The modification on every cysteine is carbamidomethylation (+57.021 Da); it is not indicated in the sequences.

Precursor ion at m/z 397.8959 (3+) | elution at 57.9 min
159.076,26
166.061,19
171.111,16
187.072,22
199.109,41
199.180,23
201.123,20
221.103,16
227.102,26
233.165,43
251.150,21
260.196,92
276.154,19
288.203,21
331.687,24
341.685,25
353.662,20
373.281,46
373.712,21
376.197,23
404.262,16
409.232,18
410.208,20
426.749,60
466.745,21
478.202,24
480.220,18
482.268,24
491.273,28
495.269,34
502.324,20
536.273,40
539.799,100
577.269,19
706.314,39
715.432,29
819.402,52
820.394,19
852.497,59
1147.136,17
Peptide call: LPEHNVEILK
Confidence in the match: 99%
Molecular formula: C54H90N14O16 | Cleavages seen: 7 of 9 | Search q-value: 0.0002 | Neutral mass: 1190.666 Da | Residues the ladder does not order: N5-V6, L9-K10
Peaks accounted for: 539.799 y9++, 260.196 y2, 426.749 y7++, 852.497 y7, 819.402 b7, 373.281 y3, 199.109 int(PE-CO), 706.314 int(PEHNVE), 715.432 y6, 491.273 y8++, 227.102 int(PE), 478.202 int(PEHN), 482.268 y8-H2O++, 466.745 b8++, 502.324 y4, 410.208 b7++, 480.220 int(EHNV)

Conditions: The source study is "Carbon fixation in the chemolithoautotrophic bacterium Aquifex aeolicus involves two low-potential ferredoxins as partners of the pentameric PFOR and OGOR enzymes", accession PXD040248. The sample was obtained from Aquifex aeolicus. Sample details: strain: VF5; material: cells; medium: SME mineral medium with H2/CO2 and thiosulfate; time: late exponential phase; extract: soluble fraction. Digest: trypsin. Mass spectrometer Q Exactive, fragmentation HCD.